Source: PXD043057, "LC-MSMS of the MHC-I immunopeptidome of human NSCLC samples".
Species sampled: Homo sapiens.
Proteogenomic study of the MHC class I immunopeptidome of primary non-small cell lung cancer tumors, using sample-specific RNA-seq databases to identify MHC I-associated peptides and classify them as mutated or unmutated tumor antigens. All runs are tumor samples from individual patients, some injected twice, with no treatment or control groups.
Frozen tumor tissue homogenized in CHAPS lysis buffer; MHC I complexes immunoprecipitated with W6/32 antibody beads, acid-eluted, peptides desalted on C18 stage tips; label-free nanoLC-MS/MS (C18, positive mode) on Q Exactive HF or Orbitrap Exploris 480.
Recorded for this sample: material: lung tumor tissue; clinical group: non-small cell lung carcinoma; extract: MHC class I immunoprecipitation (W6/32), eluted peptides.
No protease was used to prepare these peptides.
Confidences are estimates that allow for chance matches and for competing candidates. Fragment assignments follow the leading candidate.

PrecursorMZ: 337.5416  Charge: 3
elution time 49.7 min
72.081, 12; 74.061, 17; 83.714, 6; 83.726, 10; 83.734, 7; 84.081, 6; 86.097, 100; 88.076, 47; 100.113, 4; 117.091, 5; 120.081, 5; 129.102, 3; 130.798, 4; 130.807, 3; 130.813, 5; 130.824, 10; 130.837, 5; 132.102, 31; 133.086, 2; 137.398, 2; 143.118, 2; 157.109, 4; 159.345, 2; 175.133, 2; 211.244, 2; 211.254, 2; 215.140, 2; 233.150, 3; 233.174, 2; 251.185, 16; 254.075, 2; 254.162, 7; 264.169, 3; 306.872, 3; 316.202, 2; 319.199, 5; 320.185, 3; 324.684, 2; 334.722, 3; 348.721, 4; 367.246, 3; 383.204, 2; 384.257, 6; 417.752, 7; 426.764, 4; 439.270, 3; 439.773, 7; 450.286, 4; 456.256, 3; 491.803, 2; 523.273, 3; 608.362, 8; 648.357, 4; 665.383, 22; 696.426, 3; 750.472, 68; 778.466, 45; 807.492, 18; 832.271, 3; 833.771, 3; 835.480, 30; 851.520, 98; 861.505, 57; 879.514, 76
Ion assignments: 74.061 -> imm. T | 86.097 -> imm. L/I | 132.102 -> y1 | 215.140 -> y2-H2O | 233.150 -> y2 | 254.162 -> b2 | 324.684 -> b6-NH3(2+) | 608.362 -> b5 | 648.357 -> b6-NH3 | 665.383 -> b6 | 750.472 -> a7 | 778.466 -> b7 | 851.520 -> a8 | 861.505 -> b8-H2O | 879.514 -> b8
Plausible peptides:
  RPTPRGITL	very strong, 99%
Calculated mass: 1009.6033 Da
Mass error: -0.3 ppm
Intensity explained: 65%
Backbone bonds with an ion: 5 of 8
Protein match: Sorting nexin-20 (SNX20, Q7Z614)
Species: Homo sapiens
Precursor neutral mass: 1009.603 Da